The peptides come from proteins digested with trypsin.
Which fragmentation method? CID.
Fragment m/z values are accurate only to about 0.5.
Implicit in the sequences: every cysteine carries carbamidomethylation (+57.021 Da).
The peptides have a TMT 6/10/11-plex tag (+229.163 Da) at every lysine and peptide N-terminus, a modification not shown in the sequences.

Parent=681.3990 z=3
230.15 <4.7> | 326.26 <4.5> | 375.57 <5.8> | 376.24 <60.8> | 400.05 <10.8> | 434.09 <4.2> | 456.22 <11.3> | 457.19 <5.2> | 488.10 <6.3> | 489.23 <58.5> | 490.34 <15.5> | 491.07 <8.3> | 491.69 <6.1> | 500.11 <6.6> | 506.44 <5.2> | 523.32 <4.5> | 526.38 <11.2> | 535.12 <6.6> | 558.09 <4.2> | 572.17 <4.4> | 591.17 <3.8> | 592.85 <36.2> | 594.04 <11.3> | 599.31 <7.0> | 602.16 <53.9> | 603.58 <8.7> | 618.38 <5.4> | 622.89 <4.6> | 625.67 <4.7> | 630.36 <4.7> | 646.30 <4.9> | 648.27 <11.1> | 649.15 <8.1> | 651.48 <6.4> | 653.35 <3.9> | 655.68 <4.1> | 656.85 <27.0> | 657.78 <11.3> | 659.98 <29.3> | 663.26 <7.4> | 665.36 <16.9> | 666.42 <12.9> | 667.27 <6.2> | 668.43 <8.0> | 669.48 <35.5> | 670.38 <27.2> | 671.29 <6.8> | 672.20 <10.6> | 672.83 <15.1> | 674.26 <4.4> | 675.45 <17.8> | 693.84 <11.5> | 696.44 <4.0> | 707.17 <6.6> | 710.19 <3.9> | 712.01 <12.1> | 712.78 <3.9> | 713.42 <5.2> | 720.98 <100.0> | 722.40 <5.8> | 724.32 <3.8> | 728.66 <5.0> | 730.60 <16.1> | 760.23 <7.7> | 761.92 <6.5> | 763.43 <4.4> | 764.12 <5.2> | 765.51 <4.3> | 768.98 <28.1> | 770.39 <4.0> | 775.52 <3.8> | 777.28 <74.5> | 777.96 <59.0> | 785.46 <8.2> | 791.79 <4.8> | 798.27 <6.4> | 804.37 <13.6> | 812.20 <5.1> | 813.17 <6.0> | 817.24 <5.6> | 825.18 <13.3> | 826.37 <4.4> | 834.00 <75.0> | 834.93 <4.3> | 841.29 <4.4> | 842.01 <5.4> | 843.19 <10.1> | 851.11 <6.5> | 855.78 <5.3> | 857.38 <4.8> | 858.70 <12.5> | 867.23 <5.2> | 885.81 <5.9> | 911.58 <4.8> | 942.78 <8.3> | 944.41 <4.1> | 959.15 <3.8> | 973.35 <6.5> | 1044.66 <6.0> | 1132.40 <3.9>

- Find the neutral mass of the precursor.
  Take the m/z, subtract 1.00728, multiply what remains by 3, and you get 2041.175 Da.

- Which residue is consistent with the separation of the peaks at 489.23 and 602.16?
  Delta = 112.93; match: leucine or isoleucine (L/I) (residue mass 113.08).

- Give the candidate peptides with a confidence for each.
  INHGFLSADQQLIK
Confidence in the match: almost certain

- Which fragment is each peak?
  y1 (376.24) | b5^2 (400.05) | b6^2 (456.22) | y2 (489.23) | y2 isotope (490.34) | b8-H2O^2 (526.38) | b9^2 (592.85) | y3 (602.16) | y9^2 (622.89) | b10-NH3^2 or b10-H2O^2 (648.27) | b10^2 (656.85) | precursor-H2O^3 (675.45) | y10^2 (696.44) | b11-H2O^2 (712.01) | b11^2 (720.98) | y4 (730.60) | b12^2 (777.28) | b5 (798.27) | b13^2 (834.00) | y5 (858.70) | b6 (911.58) | y7 (1044.66)

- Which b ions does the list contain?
  b5, b6, b9, b10, b11, b12 and b13.